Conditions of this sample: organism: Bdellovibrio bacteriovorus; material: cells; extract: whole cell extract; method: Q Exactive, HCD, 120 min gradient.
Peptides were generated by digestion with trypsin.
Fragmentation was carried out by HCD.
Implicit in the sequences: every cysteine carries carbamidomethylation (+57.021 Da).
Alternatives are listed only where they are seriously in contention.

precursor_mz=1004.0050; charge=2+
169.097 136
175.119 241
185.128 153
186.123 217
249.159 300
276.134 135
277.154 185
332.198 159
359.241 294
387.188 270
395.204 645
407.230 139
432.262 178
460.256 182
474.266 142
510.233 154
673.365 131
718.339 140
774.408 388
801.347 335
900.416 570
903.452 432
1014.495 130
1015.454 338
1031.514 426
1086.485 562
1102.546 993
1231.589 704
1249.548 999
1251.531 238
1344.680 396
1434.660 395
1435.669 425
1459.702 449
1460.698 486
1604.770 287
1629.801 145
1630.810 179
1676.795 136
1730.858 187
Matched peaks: 175.119 y1, 185.128 internal AL, 249.159 a2, 277.154 b2, 359.241 y3, 387.188 internal TGLD, 474.266 y4, 673.365 y6, 774.408 y7, 903.452 y8, 1014.495 y9-NH3, 1031.514 y9, 1102.546 y10, 1231.589 y11, 1344.680 y12, 1459.702 y13, 1460.698 y13 iso1, 1629.801 y15, 1630.810 y15 iso1, 1730.858 y16
Shortlist:
- IYTGLDLEAQETAQDALR [99%]
Modified residues: none | Calculated mass: 2005.9956 Da | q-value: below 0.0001 | Measured neutral mass: 2005.995 Da | Order not fixed by the main ion series: I1-Y2, G4-L5, A13-Q14, A16-L17